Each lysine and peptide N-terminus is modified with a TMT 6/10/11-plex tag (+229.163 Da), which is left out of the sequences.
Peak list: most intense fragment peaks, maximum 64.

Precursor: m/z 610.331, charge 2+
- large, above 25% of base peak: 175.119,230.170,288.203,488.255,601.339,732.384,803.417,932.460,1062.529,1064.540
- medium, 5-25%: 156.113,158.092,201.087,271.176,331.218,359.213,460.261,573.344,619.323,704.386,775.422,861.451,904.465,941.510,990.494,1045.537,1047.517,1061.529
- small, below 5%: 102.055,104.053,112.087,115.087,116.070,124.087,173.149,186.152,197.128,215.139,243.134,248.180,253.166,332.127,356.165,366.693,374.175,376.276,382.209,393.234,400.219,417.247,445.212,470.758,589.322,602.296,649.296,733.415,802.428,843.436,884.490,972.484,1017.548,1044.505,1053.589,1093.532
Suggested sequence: EELMAELR (0.99)
PTMs: only the fixed ones | Formula: C49[13C]4H91N12[15N]O17S | Explained intensity: 78% | Backbone bonds with an ion: 7 of 7 | Residues whose order the peaks leave open: none
What each peak is:
288.203 → y2
932.460 → b6
803.417 → b5
732.384 → b4
601.339 → b3
175.119 → y1
488.255 → b2
230.170 → whole tag
861.451 → y7
359.213 → b1
904.465 → a6
271.176 → y2-NH3
158.092 → y1-NH3
331.218 → a1
460.261 → a2
619.323 → y5
573.344 → a3
704.386 → a4
1045.537 → b7
775.422 → a5
201.087 → internal AE
102.055 → imm(E)
332.127 → internal MAE
104.053 → imm(M)
215.139 → internal EL-CO
243.134 → internal EL
445.212 → internal ELMA
400.219 → y3-NH3
843.436 → y7-H2O
112.087 → imm(R-NH3)
417.247 → y3
1017.548 → a7
602.296 → y5-NH3
374.175 → internal ELM
356.165 → internal ELM-H2O

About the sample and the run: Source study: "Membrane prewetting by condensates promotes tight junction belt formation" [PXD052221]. Taxon: Canis lupus familiaris. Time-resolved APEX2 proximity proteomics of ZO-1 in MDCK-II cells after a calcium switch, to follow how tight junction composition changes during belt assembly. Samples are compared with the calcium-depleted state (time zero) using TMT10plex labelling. Experimental condition: strain: MDCK-II. Proteins were proteolysed with trypsin. Data acquired on Orbitrap Fusion Lumos.